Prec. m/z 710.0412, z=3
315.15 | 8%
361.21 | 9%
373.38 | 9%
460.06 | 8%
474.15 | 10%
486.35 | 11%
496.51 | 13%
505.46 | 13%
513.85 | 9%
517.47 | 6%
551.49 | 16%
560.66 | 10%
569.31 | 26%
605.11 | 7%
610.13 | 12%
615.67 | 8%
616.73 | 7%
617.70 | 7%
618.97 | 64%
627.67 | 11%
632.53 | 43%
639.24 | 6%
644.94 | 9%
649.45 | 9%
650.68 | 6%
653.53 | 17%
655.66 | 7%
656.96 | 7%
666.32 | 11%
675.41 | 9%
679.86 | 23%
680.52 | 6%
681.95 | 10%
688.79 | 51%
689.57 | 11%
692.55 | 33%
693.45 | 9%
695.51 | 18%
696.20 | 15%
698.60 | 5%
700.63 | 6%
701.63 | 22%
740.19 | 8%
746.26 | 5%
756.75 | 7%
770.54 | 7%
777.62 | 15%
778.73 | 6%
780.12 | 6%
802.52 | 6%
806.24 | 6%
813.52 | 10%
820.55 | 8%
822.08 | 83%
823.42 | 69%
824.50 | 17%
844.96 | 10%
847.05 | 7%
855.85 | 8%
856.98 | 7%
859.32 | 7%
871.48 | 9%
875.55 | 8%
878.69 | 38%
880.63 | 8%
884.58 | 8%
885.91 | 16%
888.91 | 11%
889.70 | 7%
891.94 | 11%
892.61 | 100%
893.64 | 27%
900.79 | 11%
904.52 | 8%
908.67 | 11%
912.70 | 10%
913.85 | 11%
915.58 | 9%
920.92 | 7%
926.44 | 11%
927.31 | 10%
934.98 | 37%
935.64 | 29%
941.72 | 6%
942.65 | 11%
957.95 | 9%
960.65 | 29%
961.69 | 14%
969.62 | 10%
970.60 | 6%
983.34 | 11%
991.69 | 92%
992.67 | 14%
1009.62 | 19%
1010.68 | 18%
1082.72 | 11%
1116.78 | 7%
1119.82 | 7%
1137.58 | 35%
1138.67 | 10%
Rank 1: [Carbamyl]-GIMLHEVGEQVDQYLLIK
Confidence in the match: medium
Other candidates: none
Measured neutral mass: 2127.102 Da
What each peak is: 373.38 [y(3)]; 486.35 [y(4)]; 496.51 [y(8)++ or b(9)-H2O++]; 505.46 [b(9)++]; 569.31 [b(10)++]; 618.97 [b(11)++]; 649.45 [y(5)]; 653.53 [y(11)++]; 777.62 [y(6)]; 778.73 [y(6) isotope]; 822.08 [b(14)++]; 823.42 [b(7)]; 824.50 [b(7) isotope]; 875.55 [y(7)-NH3]; 878.69 [b(15)++]; 892.61 [y(7)]; 893.64 [y(7) isotope]; 934.98 [b(16)++]; 991.69 [y(8)]; 992.67 [y(8) isotope]; 1009.62 [b(9)]; 1119.82 [y(9)]; 1137.58 [b(10)]; 1138.67 [b(10) isotope]

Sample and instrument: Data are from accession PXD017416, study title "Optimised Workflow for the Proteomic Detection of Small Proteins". Source organism: Bacillus subtilis subsp. subtilis str. 168. Experimental condition: strain: 168 trp+; material: cells; extract: Lys-C digest; method: LTQ Orbitrap Elite, CID. Fragmentation was done with CID. MS2 resolution: low (0.5 m/z tolerance).